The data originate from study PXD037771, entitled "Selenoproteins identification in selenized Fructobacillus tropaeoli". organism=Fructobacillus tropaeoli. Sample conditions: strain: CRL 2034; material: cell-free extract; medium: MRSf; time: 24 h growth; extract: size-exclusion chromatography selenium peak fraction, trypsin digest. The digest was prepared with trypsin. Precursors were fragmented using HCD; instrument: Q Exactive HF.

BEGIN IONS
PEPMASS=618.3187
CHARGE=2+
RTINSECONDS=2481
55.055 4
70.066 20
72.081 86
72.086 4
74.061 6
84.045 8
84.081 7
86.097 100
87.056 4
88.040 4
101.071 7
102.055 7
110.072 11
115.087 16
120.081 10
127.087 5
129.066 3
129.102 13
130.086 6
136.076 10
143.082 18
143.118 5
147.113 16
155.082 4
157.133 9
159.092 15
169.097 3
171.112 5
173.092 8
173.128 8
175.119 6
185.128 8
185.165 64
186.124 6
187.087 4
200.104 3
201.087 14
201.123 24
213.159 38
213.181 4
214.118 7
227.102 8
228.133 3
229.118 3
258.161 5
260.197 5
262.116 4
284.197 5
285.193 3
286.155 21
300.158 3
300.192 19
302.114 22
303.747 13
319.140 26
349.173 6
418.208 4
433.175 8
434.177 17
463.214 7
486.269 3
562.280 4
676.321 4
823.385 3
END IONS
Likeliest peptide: VLAEFNVNSDK
Certainty: 99%
Close rivals: nothing close
Matched intensity: 56% | Backbone bonds with an ion: 8 of 10 | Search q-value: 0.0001 | Protein match: ATP-binding subunit ClpA (ClpA) (FTRO_0050940, A0A3F3H046) | Residues: 48-58 | Organism: Fructobacillus tropaeoli | Observed mass: 1234.623 Da | Order not fixed by the main ion series: V1-L2, S9-D10
Explained peaks: 147.113: y1; 349.173: y3; 463.214: y4; 562.280: y5; 676.321: y6; 823.385: y7; 213.159: b2; 284.197: b3; 129.102: y1-18; 130.086: y1-17; 185.165: a2; 157.133: internal-LA-28; 173.092: internal-AE-28; 185.128: internal-LA; 186.124: internal-NV-28; 201.087: internal-AE; 214.118: internal-NV; 262.116: internal-FN; 72.081: Imm-V; 84.045: Imm-E-18; 84.081: Imm-K-17; 86.097: Imm-L/I; 87.056: Imm-N; 88.040: Imm-D; 102.055: Imm-E; 120.081: Imm-F